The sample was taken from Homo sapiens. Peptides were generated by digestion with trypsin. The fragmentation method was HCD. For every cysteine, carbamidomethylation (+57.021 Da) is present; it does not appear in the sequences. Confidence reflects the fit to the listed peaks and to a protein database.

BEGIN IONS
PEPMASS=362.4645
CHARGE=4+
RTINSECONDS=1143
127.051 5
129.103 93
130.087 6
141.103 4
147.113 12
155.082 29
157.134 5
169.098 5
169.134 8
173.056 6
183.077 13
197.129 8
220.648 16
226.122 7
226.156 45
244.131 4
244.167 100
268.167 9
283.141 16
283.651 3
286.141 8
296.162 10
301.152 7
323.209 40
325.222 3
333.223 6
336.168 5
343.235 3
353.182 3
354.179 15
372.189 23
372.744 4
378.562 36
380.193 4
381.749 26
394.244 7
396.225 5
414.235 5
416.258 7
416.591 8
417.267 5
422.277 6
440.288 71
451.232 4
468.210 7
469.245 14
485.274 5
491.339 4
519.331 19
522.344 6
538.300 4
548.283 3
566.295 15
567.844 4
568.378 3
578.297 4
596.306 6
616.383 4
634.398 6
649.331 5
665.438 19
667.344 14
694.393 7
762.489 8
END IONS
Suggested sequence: EALGDKAPPKPVPK, high, 99%
Molecular formula: C66H111N17O19
Theoretical neutral mass: 1445.8242 Da
Bond coverage: 9 of 13
Protein: Ribosome production factor 1 (RPF1, Q9H9Y2)
Position in protein: 90-103
Protein's organism: Homo sapiens
Neutral mass: 1445.829 Da
Order not fixed by the main ion series: E1-A2, G4-K6, P9-K10
Matched peaks:
147.113,y1
244.167,y2
343.235,y3
440.288,y4
220.648,y4++
665.438,y6
333.223,y6++
762.489,y7
381.749,y7++
417.267,y8++
378.562,y11+++
416.258,y12+++
129.103,y1-H2O
130.087,y1-NH3
226.156,y2-H2O
325.222,y3-H2O
422.277,y4-H2O
183.077,b2-H2O
296.162,b3-H2O
353.182,b4-H2O
468.210,b5-H2O
596.306,b6-H2O
667.344,b7-H2O
141.103,int(AP-CO)
169.098,int(AP)
169.134,int(PV-CO)
173.056,int(GD)
197.129,int(PV)
244.131,int(DK)
286.141,int(LGD)
301.152,int(GDK)
323.209,int(PPK)
372.189,int(GDKA)
394.244,int(KAPP)
414.235,int(LGDK)
519.331,int(PPKPV)
616.383,int(PPKPVP)
416.591,y12+++ isotope